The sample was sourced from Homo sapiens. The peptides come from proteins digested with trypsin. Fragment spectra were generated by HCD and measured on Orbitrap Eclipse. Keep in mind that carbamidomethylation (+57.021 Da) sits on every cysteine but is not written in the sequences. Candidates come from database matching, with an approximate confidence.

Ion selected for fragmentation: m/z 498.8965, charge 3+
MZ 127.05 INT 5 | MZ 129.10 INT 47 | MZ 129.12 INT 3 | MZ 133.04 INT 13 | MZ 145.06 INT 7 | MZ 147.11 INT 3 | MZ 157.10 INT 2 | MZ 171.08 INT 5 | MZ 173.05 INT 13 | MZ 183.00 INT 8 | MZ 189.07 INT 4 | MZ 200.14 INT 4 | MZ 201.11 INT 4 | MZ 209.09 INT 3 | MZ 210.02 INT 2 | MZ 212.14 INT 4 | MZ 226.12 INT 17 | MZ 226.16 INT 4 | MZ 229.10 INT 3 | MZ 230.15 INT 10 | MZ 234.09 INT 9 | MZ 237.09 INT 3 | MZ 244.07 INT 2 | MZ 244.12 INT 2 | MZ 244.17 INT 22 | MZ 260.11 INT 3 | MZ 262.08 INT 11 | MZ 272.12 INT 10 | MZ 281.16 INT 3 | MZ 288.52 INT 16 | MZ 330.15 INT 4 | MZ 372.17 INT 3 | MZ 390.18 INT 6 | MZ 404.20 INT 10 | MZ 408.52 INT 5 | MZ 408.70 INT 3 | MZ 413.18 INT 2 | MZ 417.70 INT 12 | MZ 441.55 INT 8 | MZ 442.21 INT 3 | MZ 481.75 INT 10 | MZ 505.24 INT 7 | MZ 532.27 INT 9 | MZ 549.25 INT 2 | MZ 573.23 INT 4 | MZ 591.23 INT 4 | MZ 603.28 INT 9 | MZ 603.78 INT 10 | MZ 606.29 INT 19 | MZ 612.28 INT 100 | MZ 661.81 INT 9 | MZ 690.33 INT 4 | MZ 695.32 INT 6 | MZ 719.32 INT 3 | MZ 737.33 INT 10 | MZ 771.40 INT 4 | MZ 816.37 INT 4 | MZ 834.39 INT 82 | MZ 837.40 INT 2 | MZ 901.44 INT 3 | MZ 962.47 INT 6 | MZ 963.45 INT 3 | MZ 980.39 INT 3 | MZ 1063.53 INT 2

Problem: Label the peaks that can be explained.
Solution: y1 +K at 147.11; y2 +P at 244.17; y3 +C at 404.20; y4 +T at 505.24; y5 +T at 606.29; y6 +M at 737.33; y7 +P at 834.39; y7²⁺ at 417.70; y8 +K at 962.47; y8²⁺ at 481.75; y9 +T at 1063.53; y9²⁺ at 532.27; y10²⁺ +C at 612.28; y10³⁺ at 408.52; y11²⁺ +V at 661.81; y11³⁺ at 441.55; y12²⁺ +G at 690.33; b2 +DG at 173.05; b3 +V at 272.12; y1-H2O at 129.10; y4-H2O²⁺ at 244.12; y6-H2O at 719.32; y7-H2O at 816.37; y10-H2O²⁺ at 603.28; y10-NH3²⁺ at 603.78; a2 at 145.06; GV internal at 157.10; PM-CO internal at 201.11; TK-H2O internal at 212.14; PM internal at 229.10; TK internal at 230.15; CT-CO internal at 234.09; CT-H2O internal at 244.07; VC internal at 260.11; CT internal at 262.08; PMT internal at 330.15; CTK-H2O internal at 372.17; CTK internal at 390.18; PMTTC internal at 591.23; Imm-C(cam) at 133.04

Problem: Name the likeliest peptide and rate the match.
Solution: DGVCTKPMTTCPK
Confidence in the match: 0.99